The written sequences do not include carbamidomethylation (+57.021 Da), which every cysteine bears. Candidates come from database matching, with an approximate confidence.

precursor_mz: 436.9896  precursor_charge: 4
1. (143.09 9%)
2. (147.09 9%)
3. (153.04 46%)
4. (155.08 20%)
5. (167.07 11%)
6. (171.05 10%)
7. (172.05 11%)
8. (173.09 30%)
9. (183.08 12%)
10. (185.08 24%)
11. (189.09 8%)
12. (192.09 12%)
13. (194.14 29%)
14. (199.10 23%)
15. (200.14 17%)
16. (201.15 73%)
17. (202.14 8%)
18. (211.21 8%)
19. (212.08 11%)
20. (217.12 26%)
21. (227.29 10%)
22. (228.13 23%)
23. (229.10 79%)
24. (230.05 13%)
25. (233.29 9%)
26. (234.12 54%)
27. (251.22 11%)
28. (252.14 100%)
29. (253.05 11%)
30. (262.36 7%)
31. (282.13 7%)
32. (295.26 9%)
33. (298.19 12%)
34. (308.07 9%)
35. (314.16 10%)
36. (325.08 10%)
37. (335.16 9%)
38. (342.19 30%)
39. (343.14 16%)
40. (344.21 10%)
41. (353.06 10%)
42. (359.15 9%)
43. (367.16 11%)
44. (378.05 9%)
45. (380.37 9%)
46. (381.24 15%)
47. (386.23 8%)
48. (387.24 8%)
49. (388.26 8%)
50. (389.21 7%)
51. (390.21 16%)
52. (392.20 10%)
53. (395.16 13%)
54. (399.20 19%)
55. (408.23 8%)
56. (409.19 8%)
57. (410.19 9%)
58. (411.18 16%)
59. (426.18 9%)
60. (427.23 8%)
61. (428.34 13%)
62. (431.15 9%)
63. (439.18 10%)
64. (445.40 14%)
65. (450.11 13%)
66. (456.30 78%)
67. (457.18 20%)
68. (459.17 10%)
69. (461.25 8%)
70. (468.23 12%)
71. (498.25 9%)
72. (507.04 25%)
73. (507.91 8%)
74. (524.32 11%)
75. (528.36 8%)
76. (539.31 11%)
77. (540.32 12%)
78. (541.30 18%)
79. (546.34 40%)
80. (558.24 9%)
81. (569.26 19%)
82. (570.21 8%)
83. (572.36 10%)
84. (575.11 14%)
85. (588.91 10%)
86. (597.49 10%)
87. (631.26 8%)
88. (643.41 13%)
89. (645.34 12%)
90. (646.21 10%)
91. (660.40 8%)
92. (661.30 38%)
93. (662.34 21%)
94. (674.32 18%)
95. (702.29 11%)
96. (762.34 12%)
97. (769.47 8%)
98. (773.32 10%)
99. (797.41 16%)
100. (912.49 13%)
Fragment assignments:
* 155.08 = y1 +K(+8.01)
* 252.14 = y2 +P
* 546.34 = y5 +TGK(+8.01)
* 661.30 = y6 +D
* 797.41 = y7 +K(+8.01)
* 399.20 = y7 2+
* 912.49 = y8 +D
* 588.91 = y10 2+ +YT
* 645.34 = y11 2+ +L
* 229.10 = b2 +PM
* 342.19 = b3 +I
* 456.30 = b4 +N
* 569.26 = b5 +L
* 234.12 = y2-H2O
* 528.36 = y5-H2O
* 211.21 = b2-H2O
* 439.18 = b4-NH3
* 408.23 = b7-H2O 2+
* 201.15 = a2
* 314.16 = a3
* 457.18 = b4 isotope
* 570.21 = b5 isotope
* 662.34 = y6 isotope
Proposed sequence: PMINLYTDK(+8.01)DTGK(+8.01)PK(+8.01)
Confidence: 0.99
Modified residues: a heavy SILAC label on K9, a heavy SILAC label on K13 and a heavy SILAC label on K15
Elemental formula: C58[13C]18H125N13[15N]6O24S
Monoisotopic mass: 1743.9292 Da
Mass error: +0.1 ppm
Matched intensity: 42%
Bond coverage: 10 of 14
Protein match: TATA-binding protein-associated factor 2N (TAF15, Q92804)
Position in protein: 269-283

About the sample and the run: This sample is of Homo sapiens origin. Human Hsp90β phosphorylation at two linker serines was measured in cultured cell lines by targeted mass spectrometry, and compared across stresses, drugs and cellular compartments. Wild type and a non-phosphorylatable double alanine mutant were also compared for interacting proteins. MS used: Orbitrap Fusion. Fragments were measured at unit resolution, so match them within 0.5 m/z.